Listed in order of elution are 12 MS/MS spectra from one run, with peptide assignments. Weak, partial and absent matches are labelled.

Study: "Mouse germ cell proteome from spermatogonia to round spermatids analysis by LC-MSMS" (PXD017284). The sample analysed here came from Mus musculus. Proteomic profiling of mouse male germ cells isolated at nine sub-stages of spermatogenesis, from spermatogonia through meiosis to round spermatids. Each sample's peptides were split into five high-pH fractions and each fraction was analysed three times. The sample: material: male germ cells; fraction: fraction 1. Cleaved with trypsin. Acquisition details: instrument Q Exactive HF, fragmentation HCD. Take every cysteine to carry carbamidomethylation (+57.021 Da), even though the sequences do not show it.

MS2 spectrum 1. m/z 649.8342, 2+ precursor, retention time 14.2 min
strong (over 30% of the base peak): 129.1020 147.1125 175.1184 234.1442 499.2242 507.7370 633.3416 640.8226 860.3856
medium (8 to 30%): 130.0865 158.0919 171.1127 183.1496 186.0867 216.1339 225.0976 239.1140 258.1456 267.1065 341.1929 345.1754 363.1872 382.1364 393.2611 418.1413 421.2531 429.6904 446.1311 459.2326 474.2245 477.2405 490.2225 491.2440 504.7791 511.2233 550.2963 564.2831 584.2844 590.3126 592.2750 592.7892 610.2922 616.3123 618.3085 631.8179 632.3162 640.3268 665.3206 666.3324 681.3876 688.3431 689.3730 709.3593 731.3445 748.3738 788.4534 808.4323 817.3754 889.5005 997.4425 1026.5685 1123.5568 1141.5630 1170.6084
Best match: NASHTVVVQESK
Confidence: confident, 99%
Intensity explained: 39%
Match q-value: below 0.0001
Observed mass: 1297.654 Da
Annotated peaks:
y1-18: 129.1020
y1-17: 130.0865
y1: 147.1125
a2: 158.0919
b2: 186.0867
y2-18: 216.1339
y2: 234.1442
y3-18: 345.1754
y3: 363.1872
y4-17: 474.2245
y4: 491.2440
y9-18(2+): 504.7791
b5: 511.2233
y5: 590.3126
b6-18: 592.2750
b6: 610.2922
parent-18(2+): 640.8226
y6: 689.3730
b7: 709.3593
y7: 788.4534
b8: 808.4323
y8: 889.5005
y9: 1026.5685

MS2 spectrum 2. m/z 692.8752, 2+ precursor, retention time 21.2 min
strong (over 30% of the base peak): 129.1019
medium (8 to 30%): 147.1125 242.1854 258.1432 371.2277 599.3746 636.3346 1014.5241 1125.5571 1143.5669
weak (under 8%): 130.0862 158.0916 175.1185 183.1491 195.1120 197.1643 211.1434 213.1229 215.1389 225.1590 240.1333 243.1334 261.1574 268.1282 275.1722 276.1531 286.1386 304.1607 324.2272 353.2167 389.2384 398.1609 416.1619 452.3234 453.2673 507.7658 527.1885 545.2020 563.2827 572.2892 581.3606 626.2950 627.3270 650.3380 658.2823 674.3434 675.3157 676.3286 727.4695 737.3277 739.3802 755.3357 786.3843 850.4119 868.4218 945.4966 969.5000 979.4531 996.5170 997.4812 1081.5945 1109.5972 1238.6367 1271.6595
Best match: IKEEM(ox)LPLGPNK
Confidence: leaning, 65%
Close rivals: KIEEM(ox)LPLGPNK [doubtful, 10%]; something else [doubtful, 25%]
Observed mass: 1383.736 Da
Annotated peaks (best match):
y1-18: 129.1019
y1-17: 130.0862
y1: 147.1125
b2-17: 225.1590
b2: 242.1854
y2: 261.1574
LPL internal: 324.2272
b3-18: 353.2167
b3: 371.2277
y9(2+): 507.7658
y10-18(2+): 563.2827
y10(2+): 572.2892
y11-18(2+): 627.3270
y11(2+): 636.3346
y9-18: 996.5170
y9: 1014.5241
y10-18: 1125.5571
y10: 1143.5669
b11: 1238.6367
y11: 1271.6595

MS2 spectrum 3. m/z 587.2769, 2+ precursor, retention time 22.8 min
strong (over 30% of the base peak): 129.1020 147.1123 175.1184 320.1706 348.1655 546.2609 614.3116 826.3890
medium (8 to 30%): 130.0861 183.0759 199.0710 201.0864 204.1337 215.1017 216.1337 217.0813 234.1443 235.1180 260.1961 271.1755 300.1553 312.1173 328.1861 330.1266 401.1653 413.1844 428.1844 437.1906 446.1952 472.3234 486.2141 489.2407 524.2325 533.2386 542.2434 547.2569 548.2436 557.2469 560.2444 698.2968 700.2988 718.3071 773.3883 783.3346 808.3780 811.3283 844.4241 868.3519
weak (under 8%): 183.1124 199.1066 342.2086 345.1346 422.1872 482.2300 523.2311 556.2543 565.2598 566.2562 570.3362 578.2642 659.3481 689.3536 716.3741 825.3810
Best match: (ac)-ASEAGGIGGGGGGGK
Confidence: confident, 99%
Intensity explained: 26%
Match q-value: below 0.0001
Observed mass: 1172.539 Da
Annotated peaks:
y1-18: 129.1020
y1-17: 130.0861
y1: 147.1123
b2-18: 183.0759
b2: 201.0864
y2: 204.1337
b3-18: 312.1173
b3: 330.1266
b4: 401.1653
y7: 489.2407
y8: 546.2609
y9: 659.3481
y11: 773.3883
y12: 844.4241

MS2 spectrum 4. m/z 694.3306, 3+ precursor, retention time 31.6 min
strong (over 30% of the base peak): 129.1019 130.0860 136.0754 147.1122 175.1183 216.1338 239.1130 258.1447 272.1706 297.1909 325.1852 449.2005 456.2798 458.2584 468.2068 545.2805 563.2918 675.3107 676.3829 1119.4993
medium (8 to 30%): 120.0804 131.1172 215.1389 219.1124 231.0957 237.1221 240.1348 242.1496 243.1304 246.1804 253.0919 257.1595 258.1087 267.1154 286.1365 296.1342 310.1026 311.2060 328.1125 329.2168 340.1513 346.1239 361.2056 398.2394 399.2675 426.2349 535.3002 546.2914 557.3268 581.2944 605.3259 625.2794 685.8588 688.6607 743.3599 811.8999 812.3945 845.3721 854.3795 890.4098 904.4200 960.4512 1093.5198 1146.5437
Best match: EESIHDHAMERPAFGVQK
Confidence: fairly confident, 90%
Intensity explained: 30%
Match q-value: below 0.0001
Observed mass: 2079.970 Da
Annotated peaks:
imm F: 120.0804
y1-18: 129.1019
y1-17: 130.0860
y1: 147.1122
y4(2+): 216.1338
a2: 231.0957
y2-18: 257.1595
y2-17: 258.1447
y6(2+): 325.1852
b3-18: 328.1125
b3: 346.1239
y12(2+): 685.8588
parent-17(3+): 688.6607
y13(2+): 743.3599
y14(2+): 811.8999
y14(2+) 13C: 812.3945
b15-18(2+): 845.3721
b15(2+): 854.3795

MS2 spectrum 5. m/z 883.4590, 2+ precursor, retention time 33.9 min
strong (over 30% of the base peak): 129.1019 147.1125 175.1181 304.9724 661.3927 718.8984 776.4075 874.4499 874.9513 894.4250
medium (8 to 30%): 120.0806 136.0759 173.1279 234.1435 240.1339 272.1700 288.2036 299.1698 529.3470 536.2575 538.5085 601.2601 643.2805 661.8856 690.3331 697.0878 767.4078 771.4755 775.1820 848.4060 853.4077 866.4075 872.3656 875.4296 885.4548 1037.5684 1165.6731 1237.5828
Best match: VDDDRKHEIEAAIVR
Confidence: confident, 99%
Intensity explained: 55%
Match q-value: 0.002
Observed mass: 1764.903 Da
Annotated peaks:
y1: 175.1181
y5: 529.3470
b5: 601.2601
y11(2+): 661.3927
b12(2+): 690.3331
y12(2+): 718.8984
y13-18(2+): 767.4078
y7: 771.4755
y13(2+): 776.4075
b7-18: 848.4060
b7: 866.4075
parent-18(2+): 874.4499
parent-17(2+): 874.9513
y9: 1037.5684
y10: 1165.6731
b10: 1237.5828

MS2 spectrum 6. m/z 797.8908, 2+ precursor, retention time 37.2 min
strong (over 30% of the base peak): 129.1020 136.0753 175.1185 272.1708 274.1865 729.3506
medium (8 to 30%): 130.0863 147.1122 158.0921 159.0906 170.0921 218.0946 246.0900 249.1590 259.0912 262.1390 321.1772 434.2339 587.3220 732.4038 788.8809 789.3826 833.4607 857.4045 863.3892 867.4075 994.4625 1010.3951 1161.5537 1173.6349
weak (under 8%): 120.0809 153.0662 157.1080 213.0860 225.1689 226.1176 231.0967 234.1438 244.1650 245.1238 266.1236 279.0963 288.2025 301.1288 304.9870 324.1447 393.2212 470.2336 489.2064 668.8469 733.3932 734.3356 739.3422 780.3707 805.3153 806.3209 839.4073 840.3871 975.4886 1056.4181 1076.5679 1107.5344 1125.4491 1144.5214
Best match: RITVFDENADTASR
Confidence: fairly confident, 90%
Intensity explained: 26%
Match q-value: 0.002
Observed mass: 1593.767 Da
Annotated peaks:
imm F: 120.0809
y1-18: 157.1080
y1-17: 158.0921
y1: 175.1185
y2-17: 245.1238
y4: 434.2339
b6: 732.4038
y7: 734.3356
parent-18(2+): 788.8809
parent-17(2+): 789.3826
y8: 863.3892
b8: 975.4886
b10-17: 1144.5214
b10: 1161.5537

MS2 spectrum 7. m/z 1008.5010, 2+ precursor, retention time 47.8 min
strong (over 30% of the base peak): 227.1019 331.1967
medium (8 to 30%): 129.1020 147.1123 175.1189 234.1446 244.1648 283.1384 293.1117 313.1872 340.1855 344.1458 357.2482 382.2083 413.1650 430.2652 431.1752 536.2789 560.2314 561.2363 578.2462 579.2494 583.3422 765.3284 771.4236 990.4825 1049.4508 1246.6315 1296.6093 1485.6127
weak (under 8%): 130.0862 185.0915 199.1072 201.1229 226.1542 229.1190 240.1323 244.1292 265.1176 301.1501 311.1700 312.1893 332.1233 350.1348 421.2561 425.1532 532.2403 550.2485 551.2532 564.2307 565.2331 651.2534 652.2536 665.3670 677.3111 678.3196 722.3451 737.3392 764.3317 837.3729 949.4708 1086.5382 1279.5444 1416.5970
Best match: MEKEELAVHGLLESSSEK
Confidence: tentative, 60%
Close rivals: something else [tentative, 40%]
Observed mass: 2014.987 Da
Annotated peaks:
y1-18: 129.1020
y1-17: 130.0862
y1: 147.1123
y9: 949.4708
y10: 1086.5382

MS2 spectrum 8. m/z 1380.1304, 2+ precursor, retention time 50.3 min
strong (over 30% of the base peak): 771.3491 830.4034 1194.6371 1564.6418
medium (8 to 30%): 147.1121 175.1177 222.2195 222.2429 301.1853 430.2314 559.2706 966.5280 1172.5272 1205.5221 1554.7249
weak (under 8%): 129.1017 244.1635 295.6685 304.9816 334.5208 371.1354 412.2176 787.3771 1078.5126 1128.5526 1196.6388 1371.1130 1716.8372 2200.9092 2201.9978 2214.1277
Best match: GLYHSVEWRPAEEPSSYPDEEGPK
Confidence: fairly confident, 90%
Intensity explained: 35%
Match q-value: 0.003
Observed mass: 2758.246 Da
Annotated peaks:
y1-18: 129.1017
y1: 147.1121
y2: 244.1635
y3: 301.1853
y4-18: 412.2176
y4: 430.2314
y5: 559.2706
y7: 771.3491
b9: 1128.5526
y11: 1205.5221
parent-18(2+): 1371.1130
b13: 1554.7249
y19: 2201.9978

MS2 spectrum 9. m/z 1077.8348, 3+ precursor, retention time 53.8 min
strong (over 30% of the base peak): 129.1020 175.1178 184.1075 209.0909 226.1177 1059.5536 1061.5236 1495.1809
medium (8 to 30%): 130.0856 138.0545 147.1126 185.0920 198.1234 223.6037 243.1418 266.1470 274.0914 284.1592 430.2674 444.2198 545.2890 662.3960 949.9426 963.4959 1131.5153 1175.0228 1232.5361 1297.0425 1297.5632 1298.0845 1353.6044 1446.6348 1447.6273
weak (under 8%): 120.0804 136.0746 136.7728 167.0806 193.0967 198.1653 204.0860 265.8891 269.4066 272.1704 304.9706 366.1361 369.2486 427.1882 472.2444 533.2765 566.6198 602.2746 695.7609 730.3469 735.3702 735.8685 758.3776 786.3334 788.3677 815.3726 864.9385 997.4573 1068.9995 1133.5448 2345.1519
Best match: NKPSVLEDSSFEGAEGDRPEVTESINPGDR
Confidence: fairly confident, 90%
Intensity explained: 40%
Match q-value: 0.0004
Observed mass: 3230.483 Da
Annotated peaks:
imm F: 120.0804
y1: 175.1178
b2-17: 226.1177
b2: 243.1418
PSV-18 internal: 266.1470
PSV internal: 284.1592
y4-17: 427.1882
y4: 444.2198
y13(2+): 735.3702
y13(2+) 13C: 735.8685
y7: 758.3776
b16-18(2+): 815.3726
y18(2+): 949.9426
y21(2+): 1131.5153
y22(2+): 1175.0228
y23(2+): 1232.5361
y24(2+): 1297.0425
y25(2+): 1353.6044
y27(2+): 1446.6348
y28(2+): 1495.1809

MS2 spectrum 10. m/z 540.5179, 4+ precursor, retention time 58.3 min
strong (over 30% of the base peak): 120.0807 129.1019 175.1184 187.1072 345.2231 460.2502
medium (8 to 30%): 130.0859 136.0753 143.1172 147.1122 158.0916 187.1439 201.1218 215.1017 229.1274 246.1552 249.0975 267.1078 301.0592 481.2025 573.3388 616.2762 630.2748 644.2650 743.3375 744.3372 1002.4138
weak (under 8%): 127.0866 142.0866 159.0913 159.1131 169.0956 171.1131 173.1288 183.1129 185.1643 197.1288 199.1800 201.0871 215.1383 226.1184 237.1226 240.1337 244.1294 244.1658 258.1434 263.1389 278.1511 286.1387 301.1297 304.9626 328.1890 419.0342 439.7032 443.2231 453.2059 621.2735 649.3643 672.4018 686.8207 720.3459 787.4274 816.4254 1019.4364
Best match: DVEHYVGSDKEIDVIDVAR
Confidence: confident, 99%
Intensity explained: 67%
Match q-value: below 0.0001
Observed mass: 2158.042 Da
Annotated peaks:
imm Y: 136.0753
VA-28 internal: 143.1172
y1-17: 158.0916
VA internal: 171.1131
y1: 175.1184
a2: 187.1072
b2: 215.1017
y2-17: 229.1274
KE-18 internal: 240.1337
DK internal: 244.1294
y2: 246.1552
EH-18 internal: 249.0975
KE internal: 258.1434
YV internal: 263.1389
EH internal: 267.1078
DVA internal: 286.1387
HY internal: 301.1297
y6-17(2+): 328.1890
y3: 345.2231
y4-17: 443.2231
a4: 453.2059
y4: 460.2502
b4: 481.2025
y5: 573.3388
b11-18(2+): 621.2735
b11(2+): 630.2748
b5: 644.2650
y6: 672.4018
b12(2+): 686.8207
b6: 743.3375
b13(2+): 744.3372
y7: 787.4274
b9: 1002.4138

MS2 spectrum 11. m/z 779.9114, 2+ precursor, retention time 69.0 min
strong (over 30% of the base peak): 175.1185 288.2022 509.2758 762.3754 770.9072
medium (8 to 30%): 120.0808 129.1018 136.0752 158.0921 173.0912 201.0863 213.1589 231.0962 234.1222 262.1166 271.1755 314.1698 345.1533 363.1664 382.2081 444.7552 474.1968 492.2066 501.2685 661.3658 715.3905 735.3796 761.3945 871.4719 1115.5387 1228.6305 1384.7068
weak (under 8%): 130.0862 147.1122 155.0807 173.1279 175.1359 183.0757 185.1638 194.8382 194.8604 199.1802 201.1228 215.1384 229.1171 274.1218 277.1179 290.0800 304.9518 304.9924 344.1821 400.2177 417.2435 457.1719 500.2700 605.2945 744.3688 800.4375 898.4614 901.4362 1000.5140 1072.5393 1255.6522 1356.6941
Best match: EALLDEARPLFER
Confidence: fairly confident, 95%
Intensity explained: 48%
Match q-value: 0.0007
Observed mass: 1557.808 Da
Annotated peaks:
imm F: 120.0808
y1-17: 158.0921
a2: 173.0912
y1: 175.1185
b2-18: 183.0757
b2: 201.0863
LD-28 internal: 201.1228
LD internal: 229.1171
FE internal: 277.1179
b3: 314.1698
y7(2+): 444.7552
y8-18(2+): 500.2700
y8(2+): 509.2758
y5: 661.3658
y12(2+): 715.3905
parent-18(2+): 770.9072
y6-17: 800.4375
y7-17: 871.4719
b8: 898.4614
y8-17: 1000.5140
y9-17: 1115.5387
y10-17: 1228.6305
b12: 1384.7068

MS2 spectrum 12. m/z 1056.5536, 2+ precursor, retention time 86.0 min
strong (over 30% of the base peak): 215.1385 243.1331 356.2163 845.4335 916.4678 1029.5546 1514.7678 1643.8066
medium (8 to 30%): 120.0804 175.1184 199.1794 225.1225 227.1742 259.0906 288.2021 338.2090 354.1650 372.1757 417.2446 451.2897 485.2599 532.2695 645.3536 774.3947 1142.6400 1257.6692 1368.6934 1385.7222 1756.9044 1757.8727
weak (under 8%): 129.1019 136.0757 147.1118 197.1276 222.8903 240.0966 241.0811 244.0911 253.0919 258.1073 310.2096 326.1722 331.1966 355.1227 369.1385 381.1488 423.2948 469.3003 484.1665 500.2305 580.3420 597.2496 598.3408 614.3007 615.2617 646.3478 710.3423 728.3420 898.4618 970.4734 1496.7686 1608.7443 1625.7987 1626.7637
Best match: ELLLEEQDLLAAELDELR
Confidence: confident, 99%
Intensity explained: 88%
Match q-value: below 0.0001
Observed mass: 2111.093 Da
Annotated peaks:
y1: 175.1184
LL-28 internal: 199.1794
a2: 215.1385
b2-18: 225.1225
LL internal: 227.1742
EQ-18 internal: 240.0966
EE-18 internal: 241.0811
b2: 243.1331
QD internal: 244.0911
EQ internal: 258.1073
EE internal: 259.0906
y2: 288.2021
b3-18: 338.2090
LEE-18 internal: 354.1650
b3: 356.2163
LEE internal: 372.1757
y3: 417.2446
b4-18: 451.2897
b4: 469.3003
LLEE internal: 485.2599
LEEQ internal: 500.2305
y4: 532.2695
b5: 598.3408
y5: 645.3536
y6: 774.3947
y7: 845.4335
y8-18: 898.4618
y8: 916.4678
b8: 970.4734
y9: 1029.5546
y10: 1142.6400
y11: 1257.6692
y12-17: 1368.6934
y12: 1385.7222
y13: 1514.7678
y14-18: 1625.7987
y14: 1643.8066
y15: 1756.9044